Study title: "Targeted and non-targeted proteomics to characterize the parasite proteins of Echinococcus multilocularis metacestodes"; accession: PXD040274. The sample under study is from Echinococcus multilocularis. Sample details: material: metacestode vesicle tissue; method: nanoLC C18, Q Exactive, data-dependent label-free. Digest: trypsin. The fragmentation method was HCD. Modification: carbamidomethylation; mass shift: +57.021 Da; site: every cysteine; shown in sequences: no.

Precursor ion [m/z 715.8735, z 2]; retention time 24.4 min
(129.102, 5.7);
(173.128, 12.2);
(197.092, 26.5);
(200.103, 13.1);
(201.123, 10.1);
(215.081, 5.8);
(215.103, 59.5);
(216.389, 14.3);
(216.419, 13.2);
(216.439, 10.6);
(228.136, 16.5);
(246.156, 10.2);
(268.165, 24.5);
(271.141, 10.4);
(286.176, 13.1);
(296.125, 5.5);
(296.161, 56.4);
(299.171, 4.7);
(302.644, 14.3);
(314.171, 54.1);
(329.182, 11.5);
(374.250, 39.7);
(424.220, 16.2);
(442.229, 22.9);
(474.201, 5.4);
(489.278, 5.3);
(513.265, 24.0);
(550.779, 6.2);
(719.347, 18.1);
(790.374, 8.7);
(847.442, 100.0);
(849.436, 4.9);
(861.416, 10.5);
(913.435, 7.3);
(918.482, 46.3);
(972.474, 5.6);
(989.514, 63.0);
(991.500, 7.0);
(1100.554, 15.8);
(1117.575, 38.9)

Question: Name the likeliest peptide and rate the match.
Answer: [+42.0106]-ATVQAAPNFDARK, high

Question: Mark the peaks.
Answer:
129.10 y1-H2O
173.13 int TV-CO
197.09 b2-H2O
200.10 int QA
201.12 int TV
215.10 b2
228.14 int VQ
271.14 int QAA
286.18 a3
296.16 b3-H2O
299.17 int VQA
314.17 b3
329.18 int TVQ
374.25 y3
424.22 y7 2+
442.23 b4
474.20 int PNFD
489.28 y4
513.27 b5
550.78 y10-NH3 2+
847.44 y7
918.48 y8
989.51 y9
1100.55 y10-NH3
1117.58 y10

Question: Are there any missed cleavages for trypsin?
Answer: 1, C-terminal to R12.

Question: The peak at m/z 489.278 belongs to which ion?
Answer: What appears at m/z 489.278 is y4, namely the last 4 residues (DARK), charge 1+.